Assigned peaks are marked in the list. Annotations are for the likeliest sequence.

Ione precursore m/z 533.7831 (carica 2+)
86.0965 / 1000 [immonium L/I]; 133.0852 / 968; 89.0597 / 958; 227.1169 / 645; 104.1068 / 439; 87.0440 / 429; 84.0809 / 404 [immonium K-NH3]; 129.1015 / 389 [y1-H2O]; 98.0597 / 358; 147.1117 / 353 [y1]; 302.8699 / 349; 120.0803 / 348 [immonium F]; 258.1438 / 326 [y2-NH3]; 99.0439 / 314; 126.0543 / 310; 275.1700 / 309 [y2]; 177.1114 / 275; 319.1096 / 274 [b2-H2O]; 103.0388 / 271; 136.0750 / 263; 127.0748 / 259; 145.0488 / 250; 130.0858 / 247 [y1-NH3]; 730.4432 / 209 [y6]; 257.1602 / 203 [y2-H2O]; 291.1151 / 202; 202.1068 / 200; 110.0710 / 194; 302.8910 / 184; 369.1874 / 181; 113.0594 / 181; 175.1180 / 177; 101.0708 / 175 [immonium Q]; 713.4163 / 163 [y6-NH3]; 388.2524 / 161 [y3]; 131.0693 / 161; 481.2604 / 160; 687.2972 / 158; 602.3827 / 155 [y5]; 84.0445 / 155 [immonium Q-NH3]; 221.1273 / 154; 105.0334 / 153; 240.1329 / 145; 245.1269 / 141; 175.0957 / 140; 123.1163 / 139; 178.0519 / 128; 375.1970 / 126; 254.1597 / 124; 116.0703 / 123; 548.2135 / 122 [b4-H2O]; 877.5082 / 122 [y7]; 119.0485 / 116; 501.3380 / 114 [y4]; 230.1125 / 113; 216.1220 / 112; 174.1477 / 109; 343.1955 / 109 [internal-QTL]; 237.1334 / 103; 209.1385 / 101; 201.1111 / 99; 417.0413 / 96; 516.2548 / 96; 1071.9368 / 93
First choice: [Acetyl]-M[Oxidation]FQTLIQK
Assignment confidence: near certain, 99%
Other contenders: none close
Share of listed intensity explained: 34%; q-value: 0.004; Source protein: ATP synthase F(0) complex subunit j, mitochondrial (Atp5mj, P56379); Location: 1-8; Species: Mus musculus; Stretches of unproven order: none

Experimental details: In terms of species, the sample is from Mus musculus. Sample conditions: genotype: wild type; treatment: anti-DBT antibody pull-down. Digested with trypsin. Acquired on Q Exactive with HCD.